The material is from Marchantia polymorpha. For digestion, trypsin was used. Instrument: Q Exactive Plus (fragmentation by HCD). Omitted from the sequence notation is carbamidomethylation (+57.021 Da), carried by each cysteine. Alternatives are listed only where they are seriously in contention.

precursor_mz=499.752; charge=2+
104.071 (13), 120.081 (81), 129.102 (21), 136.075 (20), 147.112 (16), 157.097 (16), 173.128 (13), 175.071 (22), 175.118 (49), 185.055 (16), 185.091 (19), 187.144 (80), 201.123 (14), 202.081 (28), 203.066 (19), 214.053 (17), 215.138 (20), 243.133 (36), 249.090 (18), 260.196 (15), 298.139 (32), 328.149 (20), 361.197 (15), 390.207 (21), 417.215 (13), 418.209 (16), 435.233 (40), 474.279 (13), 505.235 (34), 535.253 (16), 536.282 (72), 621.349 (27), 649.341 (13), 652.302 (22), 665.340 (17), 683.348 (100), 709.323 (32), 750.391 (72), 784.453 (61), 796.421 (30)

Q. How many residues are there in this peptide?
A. 8 amino acid residues.

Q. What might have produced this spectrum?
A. DSLFTPYR
How sure: 99%

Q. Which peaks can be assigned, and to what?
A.
* 683.348 = y(5)+
* 120.081 = immonium F
* 536.282 = y(4)+
* 175.118 = y(1)+
* 435.233 = y(3)+
* 298.139 = b(3)-H2O+
* 175.071 = a(2)+
* 390.207 = y(6)-NH3++
* 136.075 = immonium Y
* 203.066 = b(2)+
* 665.340 = y(5)-H2O+
* 185.055 = b(2)-H2O+
* 418.209 = y(3)-NH3+
* 201.123 = int. SL
* 173.128 = int. SL-CO

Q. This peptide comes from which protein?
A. RNA helicase (AXG93_1200s1790, A0A176WJI7), residues 178 to 185.

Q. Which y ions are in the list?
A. y1, y3, y4 and y5.

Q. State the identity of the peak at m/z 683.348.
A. The annotation at m/z 683.348 is y(5)+, which stands for the last 5 residues (FTPYR), charge 1+.